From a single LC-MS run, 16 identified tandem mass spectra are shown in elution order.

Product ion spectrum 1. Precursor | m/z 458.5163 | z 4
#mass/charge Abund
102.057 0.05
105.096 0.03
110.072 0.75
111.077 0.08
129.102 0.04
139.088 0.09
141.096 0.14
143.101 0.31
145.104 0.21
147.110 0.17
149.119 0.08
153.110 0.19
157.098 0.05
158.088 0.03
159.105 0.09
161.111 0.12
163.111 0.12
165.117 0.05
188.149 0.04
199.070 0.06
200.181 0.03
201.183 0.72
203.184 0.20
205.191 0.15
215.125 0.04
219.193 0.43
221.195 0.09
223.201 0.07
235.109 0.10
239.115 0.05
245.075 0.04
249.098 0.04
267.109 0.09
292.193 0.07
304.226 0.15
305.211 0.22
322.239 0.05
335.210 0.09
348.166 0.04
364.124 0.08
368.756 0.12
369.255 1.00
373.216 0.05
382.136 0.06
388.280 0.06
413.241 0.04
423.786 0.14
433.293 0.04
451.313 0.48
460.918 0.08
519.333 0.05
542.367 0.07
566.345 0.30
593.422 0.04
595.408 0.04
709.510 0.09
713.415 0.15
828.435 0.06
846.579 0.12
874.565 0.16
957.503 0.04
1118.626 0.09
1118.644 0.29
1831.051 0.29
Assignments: 110.072 is imm H, 111.077 is imm H isotope, 292.193 is b2(3+), 305.211 is tag ion, 335.210 is b3(3+), 364.124 is HED-H2O internal, 369.255 is b1(2+), 382.136 is HED internal, 451.313 is y1, 460.918 is b6(3+), 566.345 is y2, 709.510 is a1, 713.415 is y3, 828.435 is y4, 846.579 is a2, 874.565 is b2, 1118.644 is b4, 1831.051 is precursor
Candidate: (itraq8)-K(itraq8)HEDFDK(itraq8)
Estimated confidence: near certain
Error: -2.3 ppm; Cleavages seen: 6 of 6

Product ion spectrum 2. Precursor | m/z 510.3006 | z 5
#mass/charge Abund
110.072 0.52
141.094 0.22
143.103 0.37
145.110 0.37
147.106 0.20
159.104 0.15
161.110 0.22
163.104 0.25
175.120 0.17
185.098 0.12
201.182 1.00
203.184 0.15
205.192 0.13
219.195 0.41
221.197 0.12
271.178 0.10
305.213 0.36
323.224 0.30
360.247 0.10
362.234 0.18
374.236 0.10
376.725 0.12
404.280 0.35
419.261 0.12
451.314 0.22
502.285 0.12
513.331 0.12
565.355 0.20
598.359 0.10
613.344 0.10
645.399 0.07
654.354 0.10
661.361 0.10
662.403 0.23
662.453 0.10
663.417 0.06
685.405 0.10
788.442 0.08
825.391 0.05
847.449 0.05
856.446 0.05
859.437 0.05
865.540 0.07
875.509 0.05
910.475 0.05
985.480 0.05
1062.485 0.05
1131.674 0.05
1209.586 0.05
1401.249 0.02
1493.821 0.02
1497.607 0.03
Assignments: 110.072 is imm H, 271.178 is b2(2+), 305.213 is tag ion, 376.725 is b5(2+), 404.280 is b1, 451.314 is y1, 565.355 is y2, 598.359 is b3, 645.399 is y3-NH3, 661.361 is b11-H2O(2+), 662.403 is y3
Candidate: (itraq8)-VHGPGIQSGTTNK(itraq8)PNK(itraq8)
Estimated confidence: very likely
Error: -1.2 ppm; Cleavages seen: 7 of 15

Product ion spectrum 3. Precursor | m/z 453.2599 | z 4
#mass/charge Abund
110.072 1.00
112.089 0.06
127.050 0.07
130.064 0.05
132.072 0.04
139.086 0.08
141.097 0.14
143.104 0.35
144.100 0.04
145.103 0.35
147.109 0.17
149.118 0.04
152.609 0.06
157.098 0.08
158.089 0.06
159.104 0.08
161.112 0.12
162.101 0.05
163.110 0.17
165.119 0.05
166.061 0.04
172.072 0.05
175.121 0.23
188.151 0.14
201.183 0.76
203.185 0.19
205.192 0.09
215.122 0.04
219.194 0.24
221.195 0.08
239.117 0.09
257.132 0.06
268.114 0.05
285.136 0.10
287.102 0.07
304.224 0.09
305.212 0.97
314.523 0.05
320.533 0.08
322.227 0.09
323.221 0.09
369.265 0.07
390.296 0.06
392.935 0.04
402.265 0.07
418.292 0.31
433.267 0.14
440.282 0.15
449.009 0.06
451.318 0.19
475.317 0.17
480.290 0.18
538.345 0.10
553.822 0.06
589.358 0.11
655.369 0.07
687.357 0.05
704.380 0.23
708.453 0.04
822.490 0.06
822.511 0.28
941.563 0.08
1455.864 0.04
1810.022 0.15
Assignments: 110.072 is imm H, 175.121 is y1, 305.212 is tag ion, 320.533 is y5(3+), 390.296 is a1, 418.292 is b1, 449.009 is precursor-NH3(4+), 475.317 is b2, 480.290 is y5(2+), 553.822 is y6(2+), 589.358 is b3, 687.357 is b4-NH3, 704.380 is b4, 822.511 is y4, 941.563 is y5-H2O, 1810.022 is precursor
Candidate: (itraq8)-LGNDFHTNK(itraq8)R
Estimated confidence: near certain
Error: -0.1 ppm; Cleavages seen: 7 of 9

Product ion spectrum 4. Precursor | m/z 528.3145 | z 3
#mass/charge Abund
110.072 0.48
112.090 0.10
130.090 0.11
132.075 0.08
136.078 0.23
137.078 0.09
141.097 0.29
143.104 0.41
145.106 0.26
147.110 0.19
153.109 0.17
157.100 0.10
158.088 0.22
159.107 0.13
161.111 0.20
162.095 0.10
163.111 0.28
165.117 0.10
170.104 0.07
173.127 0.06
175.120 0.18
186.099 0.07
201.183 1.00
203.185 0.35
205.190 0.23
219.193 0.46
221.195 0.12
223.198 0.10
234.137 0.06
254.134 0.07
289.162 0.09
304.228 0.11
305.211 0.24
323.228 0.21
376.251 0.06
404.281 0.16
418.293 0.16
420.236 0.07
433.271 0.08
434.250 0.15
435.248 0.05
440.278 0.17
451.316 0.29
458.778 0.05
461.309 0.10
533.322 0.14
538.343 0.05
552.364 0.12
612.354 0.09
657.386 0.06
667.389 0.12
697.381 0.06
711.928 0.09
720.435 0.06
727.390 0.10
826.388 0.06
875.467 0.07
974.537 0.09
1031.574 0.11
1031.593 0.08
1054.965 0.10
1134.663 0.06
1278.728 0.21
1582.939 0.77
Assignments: 305.211 is tag ion, 404.281 is b1, 451.316 is y1, 458.778 is b6(2+), 552.364 is y2, 667.389 is y3, 1031.574 is b7, 1582.939 is precursor
Candidate: (itraq8)-VGGRLEDTK(itraq8)
Estimated confidence: very likely
Error: -5.2 ppm; Cleavages seen: 4 of 8

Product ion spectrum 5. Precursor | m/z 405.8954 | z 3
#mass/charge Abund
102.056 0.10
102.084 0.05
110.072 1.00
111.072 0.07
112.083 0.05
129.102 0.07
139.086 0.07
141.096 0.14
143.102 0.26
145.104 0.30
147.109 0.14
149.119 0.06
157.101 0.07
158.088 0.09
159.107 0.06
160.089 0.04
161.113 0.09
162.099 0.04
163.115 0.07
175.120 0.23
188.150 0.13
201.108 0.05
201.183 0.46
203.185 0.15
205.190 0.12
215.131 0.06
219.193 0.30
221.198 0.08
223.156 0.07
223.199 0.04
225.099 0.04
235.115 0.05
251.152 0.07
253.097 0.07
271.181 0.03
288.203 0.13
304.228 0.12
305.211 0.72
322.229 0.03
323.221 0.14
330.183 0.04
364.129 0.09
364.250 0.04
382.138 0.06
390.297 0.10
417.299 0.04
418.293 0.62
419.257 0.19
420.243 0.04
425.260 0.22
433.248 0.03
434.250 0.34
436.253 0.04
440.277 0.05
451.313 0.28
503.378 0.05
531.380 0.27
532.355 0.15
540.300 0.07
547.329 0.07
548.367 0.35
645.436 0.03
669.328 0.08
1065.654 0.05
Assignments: 102.056 is imm E, 110.072 is imm H, 175.120 is y1, 271.181 is y2-NH3, 288.203 is y2, 305.211 is tag ion, 425.260 is y3, 434.250 is b1, 547.329 is b2, 669.328 is y5
Candidate: (itraq8)-ELEDHIR
Estimated confidence: very likely
Error: +6.7 ppm; Cleavages seen: 5 of 6

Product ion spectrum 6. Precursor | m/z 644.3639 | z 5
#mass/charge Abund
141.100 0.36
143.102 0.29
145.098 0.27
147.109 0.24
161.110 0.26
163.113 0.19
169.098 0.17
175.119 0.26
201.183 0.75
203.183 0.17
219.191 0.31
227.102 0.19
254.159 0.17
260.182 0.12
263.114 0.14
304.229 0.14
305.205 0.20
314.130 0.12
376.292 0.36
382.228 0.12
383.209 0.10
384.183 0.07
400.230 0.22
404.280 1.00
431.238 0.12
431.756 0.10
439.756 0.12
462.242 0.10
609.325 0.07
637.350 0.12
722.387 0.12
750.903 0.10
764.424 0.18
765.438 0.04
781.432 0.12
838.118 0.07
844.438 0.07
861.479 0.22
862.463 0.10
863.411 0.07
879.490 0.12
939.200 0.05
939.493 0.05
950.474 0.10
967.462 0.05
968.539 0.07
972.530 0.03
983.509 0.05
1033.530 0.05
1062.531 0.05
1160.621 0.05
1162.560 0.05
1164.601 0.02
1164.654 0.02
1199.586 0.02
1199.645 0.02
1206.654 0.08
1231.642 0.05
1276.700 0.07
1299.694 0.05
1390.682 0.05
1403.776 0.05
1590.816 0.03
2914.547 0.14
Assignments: 175.119 is y1, 376.292 is a1, 383.209 is y3-NH3, 384.183 is PASQ internal, 400.230 is y3, 404.280 is b1, 431.238 is y7-NH3(2+), 439.756 is y7(2+), 764.424 is y6-NH3, 781.432 is y6, 861.479 is y7-NH3, 972.530 is b21(3+), 1206.654 is y10
Candidate: (itraq8)-VPASQPRPESK(itraq8)PESQIPPQRPQR
Estimated confidence: very likely
Error: -3.4 ppm; Cleavages seen: 7 of 22

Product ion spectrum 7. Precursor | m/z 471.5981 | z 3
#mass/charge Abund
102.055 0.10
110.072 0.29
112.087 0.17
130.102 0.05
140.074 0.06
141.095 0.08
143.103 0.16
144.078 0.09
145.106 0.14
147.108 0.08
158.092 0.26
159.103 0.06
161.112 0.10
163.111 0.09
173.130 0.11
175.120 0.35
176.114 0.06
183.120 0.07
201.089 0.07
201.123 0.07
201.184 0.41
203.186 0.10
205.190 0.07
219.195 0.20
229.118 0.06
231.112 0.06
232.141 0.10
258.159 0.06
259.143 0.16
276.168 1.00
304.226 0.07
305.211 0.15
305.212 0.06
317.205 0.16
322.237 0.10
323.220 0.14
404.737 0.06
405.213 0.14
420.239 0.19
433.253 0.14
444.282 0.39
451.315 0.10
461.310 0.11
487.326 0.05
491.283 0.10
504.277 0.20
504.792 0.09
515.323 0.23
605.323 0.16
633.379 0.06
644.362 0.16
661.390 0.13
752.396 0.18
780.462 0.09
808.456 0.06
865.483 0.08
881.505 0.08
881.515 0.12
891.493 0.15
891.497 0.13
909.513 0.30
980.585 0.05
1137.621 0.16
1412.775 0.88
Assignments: 102.055 is imm E, 112.087 is imm R-NH3, 158.092 is y1-NH3, 175.120 is y1, 258.159 is y2-H2O, 259.143 is y2-NH3, 276.168 is y2, 305.212 is tag ion, 404.737 is b4(2+), 405.213 is y3, 461.310 is b1, 504.277 is y4, 504.792 is b6(2+), 515.323 is b2-NH3, 605.323 is y5, 644.362 is b3-NH3, 661.390 is b3, 752.396 is y6, 780.462 is a4, 808.456 is b4, 881.515 is a5, 891.497 is b5-H2O, 909.513 is b5, 1137.621 is b7, 1412.775 is precursor
Candidate: (itraq8)-RAEFTVETR
Estimated confidence: near certain
Error: -0.1 ppm; Cleavages seen: 7 of 8

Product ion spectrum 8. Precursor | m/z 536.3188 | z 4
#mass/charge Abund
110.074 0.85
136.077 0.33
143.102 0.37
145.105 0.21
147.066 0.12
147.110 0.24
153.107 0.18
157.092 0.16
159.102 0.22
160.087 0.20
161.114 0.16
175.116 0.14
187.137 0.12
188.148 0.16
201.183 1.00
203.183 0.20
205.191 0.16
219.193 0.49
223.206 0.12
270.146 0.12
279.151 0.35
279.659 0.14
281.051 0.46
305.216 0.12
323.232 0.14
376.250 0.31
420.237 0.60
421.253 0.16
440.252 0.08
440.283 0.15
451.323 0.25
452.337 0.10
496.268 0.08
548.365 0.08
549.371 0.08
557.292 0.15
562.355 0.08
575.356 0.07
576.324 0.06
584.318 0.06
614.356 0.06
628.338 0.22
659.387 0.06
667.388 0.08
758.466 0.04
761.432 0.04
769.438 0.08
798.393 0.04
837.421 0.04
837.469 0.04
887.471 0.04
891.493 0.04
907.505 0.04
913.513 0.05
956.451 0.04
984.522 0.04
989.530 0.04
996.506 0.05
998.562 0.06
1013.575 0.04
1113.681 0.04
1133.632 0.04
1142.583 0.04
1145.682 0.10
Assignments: 110.074 is imm H, 136.077 is imm Y, 270.146 is b2-H2O(2+), 279.151 is b2(2+), 420.237 is b1, 451.323 is y1, 548.365 is y2, 557.292 is b2, 628.338 is b3, 837.469 is b13-H2O(2+)
Candidate: (itraq8)-DHAVVVGVYRPPPK(itraq8)
Estimated confidence: very likely
Error: -5.1 ppm; Cleavages seen: 5 of 13

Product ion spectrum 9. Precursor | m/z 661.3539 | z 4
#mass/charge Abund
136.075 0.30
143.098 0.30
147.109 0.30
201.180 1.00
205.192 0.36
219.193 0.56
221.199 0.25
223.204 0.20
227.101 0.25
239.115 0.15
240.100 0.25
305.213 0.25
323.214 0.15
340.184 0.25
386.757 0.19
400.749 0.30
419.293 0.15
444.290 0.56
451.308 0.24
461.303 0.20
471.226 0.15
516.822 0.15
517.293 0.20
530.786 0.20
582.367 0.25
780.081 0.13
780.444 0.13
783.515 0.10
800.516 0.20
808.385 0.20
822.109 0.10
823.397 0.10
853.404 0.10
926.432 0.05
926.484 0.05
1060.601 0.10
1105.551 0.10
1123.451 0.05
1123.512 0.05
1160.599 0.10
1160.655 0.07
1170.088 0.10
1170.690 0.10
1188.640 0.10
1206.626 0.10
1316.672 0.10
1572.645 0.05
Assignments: 136.075 is imm Y, 305.213 is tag ion, 400.749 is b4(2+), 530.786 is b6(2+), 582.367 is y2, 1188.640 is b7, 1316.672 is b8
Candidate: (itraq8)-RPLEMEQQQAYRPEMK(itraq8)
Estimated confidence: very likely
Error: -2.5 ppm; Cleavages seen: 5 of 15

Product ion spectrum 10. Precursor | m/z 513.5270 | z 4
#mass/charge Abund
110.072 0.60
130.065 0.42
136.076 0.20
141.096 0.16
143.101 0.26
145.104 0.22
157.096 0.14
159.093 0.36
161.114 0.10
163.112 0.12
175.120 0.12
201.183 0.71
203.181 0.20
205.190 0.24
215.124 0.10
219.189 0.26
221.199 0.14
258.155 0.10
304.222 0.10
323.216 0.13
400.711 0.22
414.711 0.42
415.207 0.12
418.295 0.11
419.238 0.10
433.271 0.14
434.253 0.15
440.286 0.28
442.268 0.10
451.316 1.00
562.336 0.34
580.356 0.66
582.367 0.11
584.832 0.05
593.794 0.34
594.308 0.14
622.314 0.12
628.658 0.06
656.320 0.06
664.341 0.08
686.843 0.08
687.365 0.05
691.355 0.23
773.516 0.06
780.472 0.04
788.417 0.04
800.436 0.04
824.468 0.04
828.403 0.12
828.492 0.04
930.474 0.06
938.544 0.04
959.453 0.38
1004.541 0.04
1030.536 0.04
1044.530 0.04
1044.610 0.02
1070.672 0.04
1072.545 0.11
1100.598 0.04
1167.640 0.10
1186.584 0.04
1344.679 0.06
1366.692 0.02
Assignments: 110.072 is imm H, 159.093 is imm W, 414.711 is b4(2+), 434.253 is b1, 451.316 is y1, 580.356 is y2, 593.794 is b7(2+), 686.843 is b8(2+), 691.355 is b3, 828.403 is b4, 959.453 is b5, 1072.545 is b6, 1186.584 is b7
Candidate: (itraq8)-EQEHMINWVEK(itraq8)
Estimated confidence: near certain
Error: +1.1 ppm; Cleavages seen: 9 of 10

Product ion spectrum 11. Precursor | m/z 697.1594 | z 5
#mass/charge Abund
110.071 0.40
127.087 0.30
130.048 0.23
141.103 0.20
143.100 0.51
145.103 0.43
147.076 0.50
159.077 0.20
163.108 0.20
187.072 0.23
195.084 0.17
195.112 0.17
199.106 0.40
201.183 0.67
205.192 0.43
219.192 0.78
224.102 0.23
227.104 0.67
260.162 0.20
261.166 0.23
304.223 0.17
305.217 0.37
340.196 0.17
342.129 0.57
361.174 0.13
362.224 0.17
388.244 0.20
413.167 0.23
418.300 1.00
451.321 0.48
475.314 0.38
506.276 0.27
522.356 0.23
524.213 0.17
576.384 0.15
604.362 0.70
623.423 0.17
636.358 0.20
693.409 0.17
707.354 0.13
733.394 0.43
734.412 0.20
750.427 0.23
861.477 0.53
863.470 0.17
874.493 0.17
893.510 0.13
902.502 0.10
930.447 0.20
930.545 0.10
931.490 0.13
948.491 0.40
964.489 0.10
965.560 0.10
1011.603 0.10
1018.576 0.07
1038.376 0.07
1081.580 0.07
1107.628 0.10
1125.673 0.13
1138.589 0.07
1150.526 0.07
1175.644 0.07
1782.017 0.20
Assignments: 110.071 is imm H, 342.129 is PED internal, 413.167 is PEDA internal, 418.300 is b1, 451.321 is y1, 475.314 is b2, 506.276 is y7(2+), 522.356 is y2, 604.362 is b3, 636.358 is y9(2+), 733.394 is b4, 861.477 is b5, 874.493 is y6, 902.502 is y14-NH3(2+), 948.491 is b6, 1107.628 is y8-NH3
Candidate: (itraq8)-IGEEQSPEDAEDGPPELLFIHGGHTAK(itraq8)
Estimated confidence: very likely
Error: -0.5 ppm; Cleavages seen: 11 of 26

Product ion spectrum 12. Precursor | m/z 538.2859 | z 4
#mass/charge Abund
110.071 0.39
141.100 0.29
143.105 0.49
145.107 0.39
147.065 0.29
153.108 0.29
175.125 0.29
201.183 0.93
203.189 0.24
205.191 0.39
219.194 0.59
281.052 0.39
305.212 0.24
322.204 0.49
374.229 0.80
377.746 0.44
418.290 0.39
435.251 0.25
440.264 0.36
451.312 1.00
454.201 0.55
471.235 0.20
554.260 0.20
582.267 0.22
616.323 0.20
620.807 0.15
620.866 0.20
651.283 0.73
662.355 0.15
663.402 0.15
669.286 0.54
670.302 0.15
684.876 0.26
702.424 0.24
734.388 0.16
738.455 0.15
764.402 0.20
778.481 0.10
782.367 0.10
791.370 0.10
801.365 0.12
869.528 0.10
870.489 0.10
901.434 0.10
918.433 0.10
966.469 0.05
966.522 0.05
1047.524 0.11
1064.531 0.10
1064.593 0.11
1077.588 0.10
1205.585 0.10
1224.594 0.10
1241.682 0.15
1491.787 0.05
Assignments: 305.212 is tag ion, 377.746 is y3(2+), 451.312 is y1, 454.201 is b1, 582.267 is b2, 651.283 is b3-H2O, 684.876 is y8(2+), 869.528 is y4
Candidate: (itraq8)-C(mmts)QSLQEELDFRK(itraq8)
Estimated confidence: near certain
Error: +1.1 ppm; Cleavages seen: 6 of 11

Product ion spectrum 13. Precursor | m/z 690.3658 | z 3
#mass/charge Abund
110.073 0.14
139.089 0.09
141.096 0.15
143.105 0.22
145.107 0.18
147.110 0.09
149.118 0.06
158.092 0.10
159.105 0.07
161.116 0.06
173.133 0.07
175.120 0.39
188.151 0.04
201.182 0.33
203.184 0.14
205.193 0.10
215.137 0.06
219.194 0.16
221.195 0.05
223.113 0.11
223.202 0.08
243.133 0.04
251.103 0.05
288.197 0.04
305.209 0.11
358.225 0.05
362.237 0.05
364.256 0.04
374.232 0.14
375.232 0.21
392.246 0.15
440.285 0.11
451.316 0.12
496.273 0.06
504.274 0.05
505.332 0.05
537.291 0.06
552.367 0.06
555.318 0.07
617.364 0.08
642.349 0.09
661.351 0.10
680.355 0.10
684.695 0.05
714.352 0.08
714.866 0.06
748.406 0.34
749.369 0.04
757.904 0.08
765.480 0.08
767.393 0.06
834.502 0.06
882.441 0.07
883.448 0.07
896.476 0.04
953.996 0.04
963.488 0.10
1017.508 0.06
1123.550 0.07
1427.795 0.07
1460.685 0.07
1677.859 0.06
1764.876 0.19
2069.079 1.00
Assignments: 158.092 is y1-NH3, 175.120 is y1, 364.256 is a1, 375.232 is y3, 392.246 is b1, 504.274 is y4, 537.291 is b2-H2O, 555.318 is b2, 684.695 is precursor-NH3(3+), 749.369 is y13-NH3(2+), 757.904 is y13(2+), 882.441 is b13-H2O(2+), 1677.859 is y14, 1764.876 is b13-NH3, 2069.079 is precursor
Candidate: (itraq8)-SYLTPVRDEEAESLR
Estimated confidence: very likely
Error: +0.6 ppm; Cleavages seen: 5 of 14

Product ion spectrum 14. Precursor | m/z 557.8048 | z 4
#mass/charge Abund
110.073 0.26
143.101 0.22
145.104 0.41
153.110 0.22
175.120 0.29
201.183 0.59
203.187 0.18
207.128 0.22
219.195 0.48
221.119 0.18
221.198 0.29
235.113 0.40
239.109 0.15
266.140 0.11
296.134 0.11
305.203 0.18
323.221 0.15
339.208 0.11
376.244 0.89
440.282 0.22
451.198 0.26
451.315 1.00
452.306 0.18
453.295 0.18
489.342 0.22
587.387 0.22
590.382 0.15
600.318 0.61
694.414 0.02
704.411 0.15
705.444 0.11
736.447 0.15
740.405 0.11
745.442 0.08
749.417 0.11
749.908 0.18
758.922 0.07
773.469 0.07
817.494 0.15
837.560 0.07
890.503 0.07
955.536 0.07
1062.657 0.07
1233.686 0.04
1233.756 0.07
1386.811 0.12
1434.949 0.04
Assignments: 110.073 is imm H, 376.244 is b1, 451.315 is y1, 489.342 is b2, 590.382 is b3, 600.318 is y2, 704.411 is b4, 749.417 is b11-H2O(2+), 749.908 is b11-NH3(2+), 817.494 is b5
Candidate: (itraq8)-ALTNLPHTDFTLC(mmts)K(itraq8)
Estimated confidence: near certain
Error: -2.4 ppm; Cleavages seen: 7 of 13

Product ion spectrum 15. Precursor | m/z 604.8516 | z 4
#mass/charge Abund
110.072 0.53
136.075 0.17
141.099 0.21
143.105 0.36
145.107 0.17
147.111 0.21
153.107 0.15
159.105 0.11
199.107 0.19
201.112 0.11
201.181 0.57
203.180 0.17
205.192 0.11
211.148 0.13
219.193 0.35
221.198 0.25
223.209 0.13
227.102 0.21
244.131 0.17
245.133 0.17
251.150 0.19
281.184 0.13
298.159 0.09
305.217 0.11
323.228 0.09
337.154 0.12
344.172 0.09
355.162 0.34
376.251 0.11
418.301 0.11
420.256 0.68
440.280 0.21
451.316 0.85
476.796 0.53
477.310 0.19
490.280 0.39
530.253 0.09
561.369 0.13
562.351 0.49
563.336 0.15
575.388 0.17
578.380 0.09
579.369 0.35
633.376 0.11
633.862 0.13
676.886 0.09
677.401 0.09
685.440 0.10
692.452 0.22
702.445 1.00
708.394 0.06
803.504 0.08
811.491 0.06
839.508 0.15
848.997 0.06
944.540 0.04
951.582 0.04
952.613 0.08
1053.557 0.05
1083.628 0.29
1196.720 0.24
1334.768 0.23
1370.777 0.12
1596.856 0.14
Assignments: 110.072 is imm H, 199.107 is PE-CO internal, 227.102 is PE internal, 245.133 is LM internal, 251.150 is HL internal, 355.162 is PEQ internal, 376.251 is b1, 420.256 is b5(2+), 451.316 is y1, 476.796 is b6(2+), 561.369 is y2-H2O, 562.351 is y2-NH3, 575.388 is a3, 579.369 is y2, 633.376 is b9-H2O(2+), 633.862 is b9-NH3(2+), 676.886 is b10-H2O(2+), 692.452 is y3, 702.445 is b4, 803.504 is y4-NH3, 839.508 is b5, 1083.628 is b7, 1196.720 is b8, 1370.777 is b10, 1596.856 is b12
Candidate: (itraq8)-ANIVHLMLSSPEQIQK(itraq8)
Estimated confidence: near certain
Error: +0.2 ppm; Cleavages seen: 11 of 15

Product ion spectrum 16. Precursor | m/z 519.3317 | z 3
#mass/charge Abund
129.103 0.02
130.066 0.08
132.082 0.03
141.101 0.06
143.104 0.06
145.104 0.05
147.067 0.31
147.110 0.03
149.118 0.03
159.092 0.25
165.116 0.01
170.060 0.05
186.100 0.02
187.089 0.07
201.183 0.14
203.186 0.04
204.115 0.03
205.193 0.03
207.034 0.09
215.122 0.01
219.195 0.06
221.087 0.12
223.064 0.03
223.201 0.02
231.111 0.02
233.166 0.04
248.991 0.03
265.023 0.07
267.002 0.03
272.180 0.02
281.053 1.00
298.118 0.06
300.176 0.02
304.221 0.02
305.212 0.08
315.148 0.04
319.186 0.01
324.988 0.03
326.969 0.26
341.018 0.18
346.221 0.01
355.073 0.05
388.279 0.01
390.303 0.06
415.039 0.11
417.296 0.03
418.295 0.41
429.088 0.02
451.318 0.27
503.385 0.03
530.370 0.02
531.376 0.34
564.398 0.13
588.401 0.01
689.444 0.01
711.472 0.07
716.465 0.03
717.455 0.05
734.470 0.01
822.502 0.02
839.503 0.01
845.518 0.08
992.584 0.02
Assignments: 159.092 is imm W, 305.212 is tag ion, 390.303 is a1, 418.295 is b1, 451.318 is y1, 503.385 is a2, 531.376 is b2, 564.398 is y2, 711.472 is y3, 717.455 is b3, 822.502 is y4-NH3, 845.518 is b4, 992.584 is b5
Candidate: (itraq8)-IIWQFIK(itraq8)
Estimated confidence: near certain
Error: -0.9 ppm; Cleavages seen: 6 of 6

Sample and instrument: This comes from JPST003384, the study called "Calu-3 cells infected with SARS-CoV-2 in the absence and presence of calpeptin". The biological source of the sample is Homo sapiens. Sample conditions: strain: Calu-3; material: cells. Proteins were cut into peptides with trypsin. Which instrument? TripleTOF 5600.